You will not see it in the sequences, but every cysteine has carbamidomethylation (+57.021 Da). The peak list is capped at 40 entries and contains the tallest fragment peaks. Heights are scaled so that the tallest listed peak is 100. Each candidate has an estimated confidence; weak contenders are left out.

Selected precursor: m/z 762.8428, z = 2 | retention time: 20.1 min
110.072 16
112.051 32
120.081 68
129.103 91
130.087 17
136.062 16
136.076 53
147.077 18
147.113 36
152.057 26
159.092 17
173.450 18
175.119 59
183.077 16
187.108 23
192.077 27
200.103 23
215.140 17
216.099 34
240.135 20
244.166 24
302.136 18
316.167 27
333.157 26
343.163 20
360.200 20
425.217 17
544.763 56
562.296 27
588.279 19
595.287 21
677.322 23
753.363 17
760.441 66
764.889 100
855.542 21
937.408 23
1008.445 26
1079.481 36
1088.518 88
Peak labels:
y1 175.12
y5 562.30
y6 677.32
y8 937.41
y9 1008.45
y10 1079.48
b7 588.28
Likeliest peptide: GMGSIAAMEN[Deamidated]GSKDR
Conf.: 90%
Runners-up: nothing close
PTMs: deamidation on N10 | Elemental formula: C59H101N19O24S2 | Calculated monoisotopic mass: 1523.6708 Da | Precursor mass error: +0.1 ppm | Share of listed intensity explained: 16% | Bond coverage: 6 of 14 | Order taken from the database: G1-I5, M8-E9, G11-D14

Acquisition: Experimental condition: organism: mouse cecal microbiota; treatment: 100% U-13C glucose labelling; medium: deoxygenated M9 medium with 0.3 g/L sodium thioglycolate; setting: anaerobic incubation. The digestion used trypsin. Instrument: Orbitrap Fusion Lumos, HCD.